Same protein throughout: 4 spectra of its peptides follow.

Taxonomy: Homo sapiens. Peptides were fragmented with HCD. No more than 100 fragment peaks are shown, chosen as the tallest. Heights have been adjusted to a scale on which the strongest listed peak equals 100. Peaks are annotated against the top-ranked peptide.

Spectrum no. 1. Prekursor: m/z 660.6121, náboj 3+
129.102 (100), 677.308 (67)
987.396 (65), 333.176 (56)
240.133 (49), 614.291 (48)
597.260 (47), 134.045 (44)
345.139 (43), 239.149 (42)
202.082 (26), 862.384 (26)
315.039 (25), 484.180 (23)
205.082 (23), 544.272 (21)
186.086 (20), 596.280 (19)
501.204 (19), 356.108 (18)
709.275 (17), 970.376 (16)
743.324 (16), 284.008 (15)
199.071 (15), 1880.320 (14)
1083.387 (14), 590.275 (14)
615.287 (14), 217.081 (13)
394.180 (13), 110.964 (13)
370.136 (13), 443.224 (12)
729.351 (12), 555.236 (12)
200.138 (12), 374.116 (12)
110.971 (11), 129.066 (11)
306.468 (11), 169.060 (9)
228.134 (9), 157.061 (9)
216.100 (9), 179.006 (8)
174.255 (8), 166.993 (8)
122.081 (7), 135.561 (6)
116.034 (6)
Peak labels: [(134.05, "y1 +D"), (205.08, "y2 +A"), (333.18, "y3 +K"), (590.28, "y5 +EQ"), (677.31, "y6 +S"), (862.38, "y8 +GQ"), (202.08, "b2 +NS"), (501.20, "b5 +GQN"), (614.29, "b6 +L"), (743.32, "b7 +E"), (987.40, "b9 +ED"), (116.03, "y1-H2O"), (443.22, "y4-H2O"), (394.18, "y7-H2O++"), (370.14, "b4-NH3"), (484.18, "b5-NH3"), (596.28, "b6-H2O"), (597.26, "b6-NH3"), (970.38, "b9-NH3"), (186.09, "internal GQ"), (199.07, "internal SE-H2O"), (200.14, "internal KA"), (217.08, "internal SE"), (228.13, "internal NL"), (345.14, "internal QSE"), (356.11, "internal EED-H2O"), (374.12, "internal EED")]
Best candidate: NSGQNLEEDMGQSEQKAD
Confidence: 0.99
Next best: none in contention

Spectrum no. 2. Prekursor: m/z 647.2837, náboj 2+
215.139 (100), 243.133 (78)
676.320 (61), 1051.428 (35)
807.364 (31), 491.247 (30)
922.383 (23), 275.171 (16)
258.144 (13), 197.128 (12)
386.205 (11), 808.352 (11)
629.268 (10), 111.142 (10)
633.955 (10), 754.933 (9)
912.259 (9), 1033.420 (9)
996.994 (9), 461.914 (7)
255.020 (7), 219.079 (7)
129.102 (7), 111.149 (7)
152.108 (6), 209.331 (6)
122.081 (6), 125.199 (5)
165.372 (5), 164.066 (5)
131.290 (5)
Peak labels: [(275.17, "y2 +QK"), (491.25, "y4 +SE"), (676.32, "y6 +GQ"), (807.36, "y7 +M"), (922.38, "y8 +D"), (1051.43, "y9 +E"), (243.13, "b2 +LE"), (129.10, "y1-H2O"), (258.14, "y2-NH3"), (386.21, "y3-H2O"), (1033.42, "y9-H2O"), (215.14, "a2")]
Best candidate: LEEDMGQSEQK
Confidence: 0.99
Next best: none in contention

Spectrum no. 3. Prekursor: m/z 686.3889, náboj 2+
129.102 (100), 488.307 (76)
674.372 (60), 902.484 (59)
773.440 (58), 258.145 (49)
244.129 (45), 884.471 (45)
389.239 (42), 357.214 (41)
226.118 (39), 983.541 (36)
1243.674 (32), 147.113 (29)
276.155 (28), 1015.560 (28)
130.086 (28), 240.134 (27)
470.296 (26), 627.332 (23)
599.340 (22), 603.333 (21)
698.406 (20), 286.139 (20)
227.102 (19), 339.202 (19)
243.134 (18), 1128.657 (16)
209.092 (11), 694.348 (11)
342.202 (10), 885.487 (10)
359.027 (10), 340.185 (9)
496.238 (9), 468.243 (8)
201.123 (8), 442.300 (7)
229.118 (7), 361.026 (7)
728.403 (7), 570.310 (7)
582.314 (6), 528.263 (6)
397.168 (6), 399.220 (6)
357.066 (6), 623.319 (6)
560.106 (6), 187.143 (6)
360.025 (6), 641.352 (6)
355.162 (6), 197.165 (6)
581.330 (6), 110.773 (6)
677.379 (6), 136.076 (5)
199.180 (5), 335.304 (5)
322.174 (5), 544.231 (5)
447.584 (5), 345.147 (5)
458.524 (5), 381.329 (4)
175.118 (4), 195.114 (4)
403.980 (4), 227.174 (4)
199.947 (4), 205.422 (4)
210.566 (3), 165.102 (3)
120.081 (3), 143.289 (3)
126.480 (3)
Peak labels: [(147.11, "y1 +K"), (276.16, "y2 +E"), (389.24, "y3 +L"), (488.31, "y4 +V"), (603.33, "y5 +D"), (674.37, "y6 +A"), (773.44, "y7 +V"), (902.48, "y8 +E"), (1015.56, "y9 +L"), (1128.66, "y10 +L"), (1243.67, "y11 +D"), (244.13, "b2 +KD"), (357.21, "b3 +L"), (470.30, "b4 +L"), (599.34, "b5 +E"), (698.41, "b6 +V"), (884.47, "b8 +AD"), (983.54, "b9 +V"), (129.10, "y1-H2O"), (130.09, "y1-NH3"), (258.15, "y2-H2O"), (226.12, "b2-H2O"), (227.10, "b2-NH3"), (339.20, "b3-H2O"), (340.19, "b3-NH3"), (581.33, "b5-H2O"), (582.31, "b5-NH3"), (442.30, "a4"), (677.38, "p-H2O++"), (199.18, "internal LL-CO"), (201.12, "internal DL-CO"), (227.17, "internal LL"), (229.12, "internal DL"), (243.13, "internal LE"), (286.14, "internal VAD"), (342.20, "internal DLL")]
Best candidate: KDLLEVADVLEK
Confidence: 0.99
Next best: none in contention

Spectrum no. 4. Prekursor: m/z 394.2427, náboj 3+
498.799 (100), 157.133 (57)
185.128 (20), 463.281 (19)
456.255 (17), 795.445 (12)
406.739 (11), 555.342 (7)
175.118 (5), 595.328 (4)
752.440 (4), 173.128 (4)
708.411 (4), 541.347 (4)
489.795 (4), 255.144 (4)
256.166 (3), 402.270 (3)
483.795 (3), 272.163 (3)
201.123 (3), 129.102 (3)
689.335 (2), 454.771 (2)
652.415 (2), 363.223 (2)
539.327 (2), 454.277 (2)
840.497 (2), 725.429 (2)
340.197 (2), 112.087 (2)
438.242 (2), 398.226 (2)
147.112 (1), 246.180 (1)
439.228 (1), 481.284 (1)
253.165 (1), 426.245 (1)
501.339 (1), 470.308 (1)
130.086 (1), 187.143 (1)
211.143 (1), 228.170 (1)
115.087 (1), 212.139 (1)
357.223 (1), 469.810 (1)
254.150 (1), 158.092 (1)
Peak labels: [(175.12, "y1 +R"), (456.26, "y4 +PSP"), (363.22, "y6++ +LR"), (406.74, "y7++ +S"), (463.28, "y8++ +L"), (498.80, "y9++ +A"), (555.34, "y10++ +L"), (185.13, "b2 +AL"), (256.17, "b3 +A"), (158.09, "y1-NH3"), (255.14, "y2-NH3"), (438.24, "y4-H2O"), (439.23, "y4-NH3"), (595.33, "y5-NH3"), (708.41, "y6-NH3"), (795.45, "y7-NH3"), (398.23, "y7-NH3++"), (454.28, "y8-H2O++"), (454.77, "y8-NH3++"), (489.80, "y9-H2O++"), (157.13, "a2"), (228.17, "a3"), (173.13, "internal LS-CO"), (201.12, "internal LS"), (357.22, "internal SLR"), (470.31, "internal LSLR"), (112.09, "imm(R-NH3)")]
Best candidate: ALALSLRPSPR
Confidence: 0.99
Next best: none in contention

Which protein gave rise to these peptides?
GrpE protein homolog 1, mitochondrial (GRPEL1, Q9HAV7).

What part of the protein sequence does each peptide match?
ALALSLRPSPR (15-25), NSGQNLEEDMGQSEQKAD (35-52), LEEDMGQSEQK (40-50), KDLLEVADVLEK (109-120).

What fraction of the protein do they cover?
covered=41; length=217 residues; coverage=19%